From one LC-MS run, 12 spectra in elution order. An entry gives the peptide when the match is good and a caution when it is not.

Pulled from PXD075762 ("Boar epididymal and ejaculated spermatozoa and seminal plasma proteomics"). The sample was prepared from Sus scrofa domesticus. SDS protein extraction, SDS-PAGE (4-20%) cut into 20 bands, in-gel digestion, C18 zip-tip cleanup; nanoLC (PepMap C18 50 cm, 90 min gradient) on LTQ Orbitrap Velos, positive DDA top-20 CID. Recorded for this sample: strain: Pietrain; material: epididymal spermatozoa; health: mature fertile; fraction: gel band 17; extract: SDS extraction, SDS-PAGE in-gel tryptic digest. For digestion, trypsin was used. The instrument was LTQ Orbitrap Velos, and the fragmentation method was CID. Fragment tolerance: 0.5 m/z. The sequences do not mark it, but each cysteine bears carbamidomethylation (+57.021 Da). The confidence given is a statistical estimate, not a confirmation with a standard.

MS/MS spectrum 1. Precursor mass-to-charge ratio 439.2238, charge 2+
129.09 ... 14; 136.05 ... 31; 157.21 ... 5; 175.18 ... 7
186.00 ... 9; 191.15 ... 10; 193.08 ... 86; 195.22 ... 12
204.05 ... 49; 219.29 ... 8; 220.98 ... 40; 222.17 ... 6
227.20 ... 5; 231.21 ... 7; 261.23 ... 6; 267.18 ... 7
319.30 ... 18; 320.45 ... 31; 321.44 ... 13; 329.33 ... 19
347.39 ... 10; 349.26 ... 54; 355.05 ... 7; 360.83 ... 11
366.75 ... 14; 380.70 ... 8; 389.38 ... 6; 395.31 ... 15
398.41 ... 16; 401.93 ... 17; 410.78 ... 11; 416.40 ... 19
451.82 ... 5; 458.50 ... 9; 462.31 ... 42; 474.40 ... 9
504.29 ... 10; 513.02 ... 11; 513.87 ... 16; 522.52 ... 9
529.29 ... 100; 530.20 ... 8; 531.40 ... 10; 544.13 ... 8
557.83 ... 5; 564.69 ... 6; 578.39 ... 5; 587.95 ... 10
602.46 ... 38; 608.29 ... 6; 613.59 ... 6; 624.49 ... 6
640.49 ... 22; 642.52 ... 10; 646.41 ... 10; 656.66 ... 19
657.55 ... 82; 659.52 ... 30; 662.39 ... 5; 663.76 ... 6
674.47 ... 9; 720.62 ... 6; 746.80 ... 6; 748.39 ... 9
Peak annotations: y2 +GK (204.05) | y3 +D (319.30) | y4 +P (416.40) | y5 +L (529.29) | y6 +Q (657.55) | y6++ (329.33) | y7++ +Y (410.78) | b2 +GY (220.98) | b3 +Q (349.26) | b4 +L (462.31) | b6 +PD (674.47) | y6-NH3 (640.49) | a2 (193.08) | imm Y (136.05) | y5 13C (530.20)
Matches: {"GYQLPDGK": "secure, 99%"}
Mods: none
Observed mass: 876.433 Da
Order taken from the database: G7-K8

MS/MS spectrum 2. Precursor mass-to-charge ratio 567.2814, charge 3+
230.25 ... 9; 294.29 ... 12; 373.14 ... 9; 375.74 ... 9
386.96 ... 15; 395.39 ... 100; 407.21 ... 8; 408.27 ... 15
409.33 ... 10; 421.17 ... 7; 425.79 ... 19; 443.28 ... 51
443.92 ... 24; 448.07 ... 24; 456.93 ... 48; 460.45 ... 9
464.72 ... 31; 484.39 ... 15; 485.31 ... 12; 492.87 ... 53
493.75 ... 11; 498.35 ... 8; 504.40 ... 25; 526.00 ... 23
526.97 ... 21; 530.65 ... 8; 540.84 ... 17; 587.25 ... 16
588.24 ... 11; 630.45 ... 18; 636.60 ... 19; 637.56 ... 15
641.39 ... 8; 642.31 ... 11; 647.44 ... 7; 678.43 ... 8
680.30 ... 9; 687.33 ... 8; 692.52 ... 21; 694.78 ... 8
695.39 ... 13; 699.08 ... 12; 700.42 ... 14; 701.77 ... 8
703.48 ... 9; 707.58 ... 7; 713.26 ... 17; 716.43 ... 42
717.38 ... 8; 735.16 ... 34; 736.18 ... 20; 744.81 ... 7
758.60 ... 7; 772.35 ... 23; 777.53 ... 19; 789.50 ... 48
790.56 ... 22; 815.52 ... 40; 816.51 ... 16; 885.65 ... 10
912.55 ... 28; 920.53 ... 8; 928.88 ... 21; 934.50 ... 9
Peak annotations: y2 +FK (294.29) | y5 +CM[Oxidation]D (716.43) | y6 +V (815.52) | y7++ +L (464.72) | b7++ (386.96) | b8 +L (885.65) | b8++ (443.28) | b9++ +V (492.87) | b13++ (777.53) | b6-H2O (641.39) | y5 13C (717.38) | y6 13C (816.51)
Matches: {"LHHSSPILVCM[Oxidation]DFK": "probable, 90%"}
Mods: oxidation on M11
Organism: Sus scrofa
Observed mass: 1698.822 Da
Order taken from the database: L1-I7, C10-D12

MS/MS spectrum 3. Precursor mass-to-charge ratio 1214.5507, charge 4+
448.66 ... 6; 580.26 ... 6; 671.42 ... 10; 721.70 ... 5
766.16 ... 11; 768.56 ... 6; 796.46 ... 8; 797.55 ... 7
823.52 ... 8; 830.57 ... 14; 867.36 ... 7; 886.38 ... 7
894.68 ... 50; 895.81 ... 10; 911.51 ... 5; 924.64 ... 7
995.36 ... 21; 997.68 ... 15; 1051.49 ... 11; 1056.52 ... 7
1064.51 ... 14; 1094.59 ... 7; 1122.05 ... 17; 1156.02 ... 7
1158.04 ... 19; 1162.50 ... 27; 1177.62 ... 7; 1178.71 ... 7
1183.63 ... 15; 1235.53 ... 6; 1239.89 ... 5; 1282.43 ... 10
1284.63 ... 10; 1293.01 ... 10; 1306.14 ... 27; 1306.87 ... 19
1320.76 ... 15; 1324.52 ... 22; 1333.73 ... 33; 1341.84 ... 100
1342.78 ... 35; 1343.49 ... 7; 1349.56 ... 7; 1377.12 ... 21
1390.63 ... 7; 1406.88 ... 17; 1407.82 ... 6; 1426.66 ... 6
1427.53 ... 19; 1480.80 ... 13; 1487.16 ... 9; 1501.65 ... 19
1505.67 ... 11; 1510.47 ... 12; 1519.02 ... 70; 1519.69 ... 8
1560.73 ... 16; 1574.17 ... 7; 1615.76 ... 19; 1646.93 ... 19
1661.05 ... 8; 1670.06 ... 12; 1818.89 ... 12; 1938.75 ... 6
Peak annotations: none made
Matches: unassigned
Observed mass: 4854.174 Da

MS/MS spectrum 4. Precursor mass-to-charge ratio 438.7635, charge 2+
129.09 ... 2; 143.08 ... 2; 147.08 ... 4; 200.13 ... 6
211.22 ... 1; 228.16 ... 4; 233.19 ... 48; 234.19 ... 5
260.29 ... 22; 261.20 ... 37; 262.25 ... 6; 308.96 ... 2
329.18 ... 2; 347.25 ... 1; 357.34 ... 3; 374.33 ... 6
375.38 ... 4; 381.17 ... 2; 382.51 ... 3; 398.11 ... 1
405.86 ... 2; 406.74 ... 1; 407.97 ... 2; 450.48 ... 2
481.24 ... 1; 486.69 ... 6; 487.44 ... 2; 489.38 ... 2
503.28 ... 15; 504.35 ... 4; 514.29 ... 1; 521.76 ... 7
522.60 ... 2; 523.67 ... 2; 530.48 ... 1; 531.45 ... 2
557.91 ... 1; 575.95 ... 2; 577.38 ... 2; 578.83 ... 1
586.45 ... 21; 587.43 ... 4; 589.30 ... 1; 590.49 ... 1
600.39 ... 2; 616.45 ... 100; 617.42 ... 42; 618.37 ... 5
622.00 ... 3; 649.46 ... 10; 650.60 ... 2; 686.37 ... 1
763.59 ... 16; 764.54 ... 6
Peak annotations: y1 +K (147.08) | y2 +I (260.29) | y4 +QD (503.28) | y5 +L (616.45) | y6 +F (763.59) | b2 +IF (261.20) | b3 +L (374.33) | y1-H2O (129.09) | b5-NH3 (600.39) | a2 (233.19) | y4 13C (504.35) | y6 13C (764.54)
Matches: {"IFLQDIK": "probable, 90%"}
Mods: none
Observed mass: 875.512 Da
Order taken from the database: Q4-D5

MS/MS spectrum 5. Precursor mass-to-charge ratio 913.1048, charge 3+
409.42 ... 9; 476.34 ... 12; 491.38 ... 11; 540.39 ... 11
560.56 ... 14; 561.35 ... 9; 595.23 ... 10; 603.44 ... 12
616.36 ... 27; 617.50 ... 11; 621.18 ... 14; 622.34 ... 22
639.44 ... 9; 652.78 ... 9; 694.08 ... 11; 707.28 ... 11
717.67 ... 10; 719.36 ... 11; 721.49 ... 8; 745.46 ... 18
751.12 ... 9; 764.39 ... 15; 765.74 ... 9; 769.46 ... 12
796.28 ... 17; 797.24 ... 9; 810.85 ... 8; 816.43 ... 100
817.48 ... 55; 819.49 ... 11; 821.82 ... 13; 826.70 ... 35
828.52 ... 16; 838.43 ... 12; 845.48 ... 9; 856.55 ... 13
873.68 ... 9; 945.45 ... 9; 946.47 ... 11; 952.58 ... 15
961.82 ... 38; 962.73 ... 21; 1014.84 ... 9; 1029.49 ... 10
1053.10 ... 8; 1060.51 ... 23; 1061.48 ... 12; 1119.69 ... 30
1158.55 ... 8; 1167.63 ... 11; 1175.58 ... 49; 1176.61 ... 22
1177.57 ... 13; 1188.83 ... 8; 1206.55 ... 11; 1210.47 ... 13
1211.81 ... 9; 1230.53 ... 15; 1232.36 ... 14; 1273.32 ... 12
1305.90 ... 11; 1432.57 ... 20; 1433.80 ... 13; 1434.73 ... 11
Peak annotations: y4 (476.34) | y7 +GGE (719.36) | y8 +P (816.43) | y9 +E (945.45) | y10 +D (1060.51) | y11 +D (1175.58) | b8 (838.43) | b11 +APL (1119.69) | b11++ (560.56) | b19++ (961.82) | b6-H2O (616.36) | b19-H2O++ (952.58) | b26-H2O++ (1273.32) | b6-H2O 13C (617.50) | y8 13C (817.48) | y10 13C (1061.48) | y11 13C (1176.61)
Matches: {"LGQHVVGM[Oxidation]APLSVGSLDDEPGGEAETR": "probable, 90%"}
Mods: oxidation on M8
Organism: Sus scrofa
Observed mass: 2736.293 Da
Order taken from the database: L1-M8, A9-L11, S12-L16, G21-E23, A24-R27

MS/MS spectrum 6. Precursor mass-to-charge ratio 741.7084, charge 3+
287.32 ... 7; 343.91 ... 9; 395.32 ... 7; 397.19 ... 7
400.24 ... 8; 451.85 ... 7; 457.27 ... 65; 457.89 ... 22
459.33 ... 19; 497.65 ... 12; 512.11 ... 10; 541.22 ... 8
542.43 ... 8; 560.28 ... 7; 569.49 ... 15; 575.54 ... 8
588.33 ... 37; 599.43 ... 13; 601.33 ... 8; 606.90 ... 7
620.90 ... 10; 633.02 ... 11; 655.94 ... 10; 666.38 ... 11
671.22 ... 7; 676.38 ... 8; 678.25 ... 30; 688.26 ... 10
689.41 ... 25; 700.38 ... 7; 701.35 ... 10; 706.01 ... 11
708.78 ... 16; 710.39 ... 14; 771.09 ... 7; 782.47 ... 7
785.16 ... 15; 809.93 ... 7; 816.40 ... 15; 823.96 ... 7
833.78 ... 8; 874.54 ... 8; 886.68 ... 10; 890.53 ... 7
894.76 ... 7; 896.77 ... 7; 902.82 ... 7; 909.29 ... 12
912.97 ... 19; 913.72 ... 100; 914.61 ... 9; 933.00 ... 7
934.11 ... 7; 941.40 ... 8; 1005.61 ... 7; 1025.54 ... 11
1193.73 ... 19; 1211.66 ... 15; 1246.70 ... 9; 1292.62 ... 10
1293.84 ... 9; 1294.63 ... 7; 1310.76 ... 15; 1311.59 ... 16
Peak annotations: y4 (459.33) | y7 +QQT (816.40) | y8 +P (913.72) | y8++ (457.27) | y16++ (874.54) | b11 (1211.66) | b12 +V (1310.76) | b12++ (655.94) | b9-H2O (1005.61) | y8 13C (914.61)
Matches: {"YLQATLM[Oxidation]GETSVPQQTNLGR": "probable, 90%"}
Mods: oxidation on M7
Observed mass: 2222.103 Da
Order taken from the database: Y1-A4, T5-S11, Q14-T16, N17-R20

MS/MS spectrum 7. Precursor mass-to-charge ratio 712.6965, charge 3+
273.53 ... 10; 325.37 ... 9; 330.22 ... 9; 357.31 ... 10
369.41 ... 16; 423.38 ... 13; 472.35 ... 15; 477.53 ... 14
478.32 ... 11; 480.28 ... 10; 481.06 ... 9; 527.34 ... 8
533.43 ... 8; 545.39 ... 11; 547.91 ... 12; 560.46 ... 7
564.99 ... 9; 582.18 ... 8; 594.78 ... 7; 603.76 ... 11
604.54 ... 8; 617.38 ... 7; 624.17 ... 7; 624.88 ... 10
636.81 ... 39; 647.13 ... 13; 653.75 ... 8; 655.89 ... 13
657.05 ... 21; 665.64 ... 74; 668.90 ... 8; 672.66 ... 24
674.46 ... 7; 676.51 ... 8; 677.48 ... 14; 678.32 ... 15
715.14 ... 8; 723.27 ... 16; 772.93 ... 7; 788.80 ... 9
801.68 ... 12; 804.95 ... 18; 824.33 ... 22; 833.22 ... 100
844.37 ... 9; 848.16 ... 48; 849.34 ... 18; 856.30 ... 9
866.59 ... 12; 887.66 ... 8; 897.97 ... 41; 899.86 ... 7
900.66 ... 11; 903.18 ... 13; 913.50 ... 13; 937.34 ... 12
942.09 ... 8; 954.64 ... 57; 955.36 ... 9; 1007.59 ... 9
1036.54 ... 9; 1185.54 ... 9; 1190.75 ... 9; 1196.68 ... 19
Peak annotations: y5 (545.39) | y9 (913.50) | y12++ +PYR (665.64) | y13++ +D (723.27) | y15++ +GY (833.22) | y17++ +NE (954.64) | y17+++ (636.81) | b4 (472.35) | b11++ (668.90) | y5-H2O (527.34) | b16-H2O++ (887.66) | y7++ or y10+++ (357.31)
Matches: {"DLNEGYDPYRISPASLVAR": "probable, 90%"}
Mods: none
Organism: Sus scrofa
Observed mass: 2135.068 Da
Order taken from the database: D1-L2, N3-E4, G5-Y6, P8-R10, S12-A14, S15-R19

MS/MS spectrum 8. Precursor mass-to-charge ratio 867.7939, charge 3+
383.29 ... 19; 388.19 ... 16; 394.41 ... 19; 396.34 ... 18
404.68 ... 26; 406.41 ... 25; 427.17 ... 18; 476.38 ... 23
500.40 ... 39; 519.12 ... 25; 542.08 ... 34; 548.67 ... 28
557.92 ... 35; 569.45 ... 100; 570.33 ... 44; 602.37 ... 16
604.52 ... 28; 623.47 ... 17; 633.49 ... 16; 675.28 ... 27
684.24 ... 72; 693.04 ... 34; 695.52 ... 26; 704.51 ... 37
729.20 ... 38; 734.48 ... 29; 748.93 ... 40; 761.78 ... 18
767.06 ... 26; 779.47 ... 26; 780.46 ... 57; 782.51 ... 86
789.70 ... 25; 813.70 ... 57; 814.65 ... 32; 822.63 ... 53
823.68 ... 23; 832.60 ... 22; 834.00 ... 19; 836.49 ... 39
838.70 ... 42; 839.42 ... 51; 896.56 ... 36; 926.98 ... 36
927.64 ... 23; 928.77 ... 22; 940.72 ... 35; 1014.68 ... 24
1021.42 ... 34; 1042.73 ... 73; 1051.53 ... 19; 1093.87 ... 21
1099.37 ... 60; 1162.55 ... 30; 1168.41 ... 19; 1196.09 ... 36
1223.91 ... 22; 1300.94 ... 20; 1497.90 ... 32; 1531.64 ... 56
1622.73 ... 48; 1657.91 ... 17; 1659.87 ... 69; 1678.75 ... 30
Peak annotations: y5 (569.45) | y7 +ED (813.70) | y8 +I (926.98) | y10++ +GV (542.08) | y11 +L (1196.09) | y16++ (896.56) | b3 +EYL (406.41) | b14++ (838.70) | y5 13C (570.33) | y7 13C (814.65)
Matches: {"EYLLQYNDPNRLGVIEDPALIR": "probable, 90%"}
Mods: none
Organism: Sus scrofa
Observed mass: 2600.360 Da
Order taken from the database: E1-L3, L4-Y6, N7-R11, G13-V14, E16-D17, P18-R22

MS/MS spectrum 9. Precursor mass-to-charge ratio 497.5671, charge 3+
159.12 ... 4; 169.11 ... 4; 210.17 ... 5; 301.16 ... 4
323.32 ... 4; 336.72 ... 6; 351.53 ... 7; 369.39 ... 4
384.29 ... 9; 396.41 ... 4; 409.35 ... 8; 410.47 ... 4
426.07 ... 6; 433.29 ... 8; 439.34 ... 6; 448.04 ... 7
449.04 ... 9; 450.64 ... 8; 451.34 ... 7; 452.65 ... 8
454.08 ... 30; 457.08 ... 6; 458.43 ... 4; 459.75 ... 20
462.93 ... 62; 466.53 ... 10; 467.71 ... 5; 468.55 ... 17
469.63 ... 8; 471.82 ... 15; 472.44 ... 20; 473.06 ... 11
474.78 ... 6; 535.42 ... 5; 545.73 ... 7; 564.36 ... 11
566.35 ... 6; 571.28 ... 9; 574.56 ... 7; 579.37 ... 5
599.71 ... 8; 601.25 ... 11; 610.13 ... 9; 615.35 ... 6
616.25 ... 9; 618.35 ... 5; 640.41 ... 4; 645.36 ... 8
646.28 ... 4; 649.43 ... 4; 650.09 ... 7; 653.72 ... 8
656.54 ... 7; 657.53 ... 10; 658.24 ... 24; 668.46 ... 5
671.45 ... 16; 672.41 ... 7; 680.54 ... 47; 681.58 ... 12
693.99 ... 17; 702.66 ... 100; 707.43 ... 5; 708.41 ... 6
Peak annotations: none made
Matches: unassigned
Observed mass: 1489.679 Da

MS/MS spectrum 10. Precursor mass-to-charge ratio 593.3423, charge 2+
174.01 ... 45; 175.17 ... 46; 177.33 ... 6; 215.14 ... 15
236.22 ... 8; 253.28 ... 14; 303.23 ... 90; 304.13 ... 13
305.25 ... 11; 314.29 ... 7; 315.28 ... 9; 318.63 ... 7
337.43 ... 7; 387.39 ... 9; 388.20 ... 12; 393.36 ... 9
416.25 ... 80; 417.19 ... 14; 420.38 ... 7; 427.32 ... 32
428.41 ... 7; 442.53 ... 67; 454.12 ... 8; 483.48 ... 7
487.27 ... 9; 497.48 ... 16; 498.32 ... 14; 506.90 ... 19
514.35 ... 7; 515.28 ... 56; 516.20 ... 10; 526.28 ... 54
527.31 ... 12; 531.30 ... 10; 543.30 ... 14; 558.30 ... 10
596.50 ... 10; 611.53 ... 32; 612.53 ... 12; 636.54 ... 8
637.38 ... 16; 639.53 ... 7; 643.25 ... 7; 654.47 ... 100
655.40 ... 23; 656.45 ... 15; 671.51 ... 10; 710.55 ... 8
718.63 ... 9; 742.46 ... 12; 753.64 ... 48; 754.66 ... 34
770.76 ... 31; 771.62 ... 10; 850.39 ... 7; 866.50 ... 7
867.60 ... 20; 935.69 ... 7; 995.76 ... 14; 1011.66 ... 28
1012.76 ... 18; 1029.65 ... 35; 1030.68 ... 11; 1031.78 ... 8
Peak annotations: y1 +R (175.17) | y4 +VLR (543.30) | y5 +Q (671.51) | y6 +V (770.76) | y7++ +L (442.53) | b1 +[Acetyl]-M (174.01) | b2 +E (303.23) | b3 +L (416.25) | b4 +V (515.28) | b5 +Q (643.25) | b6 +V (742.46) | b8 +LR (1011.66) | y2-NH3 (314.29) | y7-NH3 (866.50) | y8-NH3 (995.76) | a3 (388.20) | b3 13C (417.19) | b4 13C (516.20) | y6 13C (771.62)
Matches: {"[Acetyl]-MELVQVLRR": "secure, 99%"}
Mods: acetylation on the N-terminus
Observed mass: 1184.670 Da
Order taken from the database: L7-R8

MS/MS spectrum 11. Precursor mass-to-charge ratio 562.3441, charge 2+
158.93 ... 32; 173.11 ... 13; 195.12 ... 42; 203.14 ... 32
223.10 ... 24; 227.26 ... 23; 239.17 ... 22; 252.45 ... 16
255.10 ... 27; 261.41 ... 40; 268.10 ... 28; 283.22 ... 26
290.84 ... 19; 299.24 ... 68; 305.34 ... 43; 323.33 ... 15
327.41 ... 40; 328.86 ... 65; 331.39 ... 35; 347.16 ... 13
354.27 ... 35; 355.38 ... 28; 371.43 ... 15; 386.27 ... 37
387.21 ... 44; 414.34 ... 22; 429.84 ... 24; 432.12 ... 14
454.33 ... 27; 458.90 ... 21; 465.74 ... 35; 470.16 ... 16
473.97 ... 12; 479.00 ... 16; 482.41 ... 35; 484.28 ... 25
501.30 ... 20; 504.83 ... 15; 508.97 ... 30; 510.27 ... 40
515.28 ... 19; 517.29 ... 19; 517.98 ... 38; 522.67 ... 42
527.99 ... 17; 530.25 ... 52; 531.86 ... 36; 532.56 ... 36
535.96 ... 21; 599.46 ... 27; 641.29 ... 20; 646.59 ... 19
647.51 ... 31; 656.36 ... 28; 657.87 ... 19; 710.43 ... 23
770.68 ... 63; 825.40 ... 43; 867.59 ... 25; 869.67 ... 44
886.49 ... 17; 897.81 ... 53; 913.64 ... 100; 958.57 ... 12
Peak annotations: none made
Matches: no confident match
Observed mass: 1122.674 Da

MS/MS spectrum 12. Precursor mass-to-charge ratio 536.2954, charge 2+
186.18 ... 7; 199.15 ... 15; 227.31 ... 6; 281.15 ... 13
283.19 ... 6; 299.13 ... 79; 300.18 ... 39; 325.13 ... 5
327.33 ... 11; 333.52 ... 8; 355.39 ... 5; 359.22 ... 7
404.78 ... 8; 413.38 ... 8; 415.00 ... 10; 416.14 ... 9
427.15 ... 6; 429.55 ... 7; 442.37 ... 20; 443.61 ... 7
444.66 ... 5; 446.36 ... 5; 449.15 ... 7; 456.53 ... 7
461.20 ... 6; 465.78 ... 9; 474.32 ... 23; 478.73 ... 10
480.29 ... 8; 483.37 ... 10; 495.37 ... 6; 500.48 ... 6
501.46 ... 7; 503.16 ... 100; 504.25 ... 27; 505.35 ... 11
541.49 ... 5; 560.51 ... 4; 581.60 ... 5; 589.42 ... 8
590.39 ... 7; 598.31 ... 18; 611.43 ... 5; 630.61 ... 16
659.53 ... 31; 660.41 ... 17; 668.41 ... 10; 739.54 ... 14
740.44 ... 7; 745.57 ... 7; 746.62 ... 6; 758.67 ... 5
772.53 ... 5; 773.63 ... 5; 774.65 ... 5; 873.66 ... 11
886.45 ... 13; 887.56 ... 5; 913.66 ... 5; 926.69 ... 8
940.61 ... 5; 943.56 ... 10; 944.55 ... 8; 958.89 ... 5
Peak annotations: y5 (474.32) | y6 +D (589.42) | y7 +A (660.41) | y9 +PE (886.45) | y10 +G (943.56) | b2 +KG (186.18) | b3 +P (283.19) | b5 +EA (483.37) | b6 +D (598.31) | y9 13C (887.56)
Matches: {"KGPEADAGKAK": "uncertain, 50%"}
Observed mass: 1070.576 Da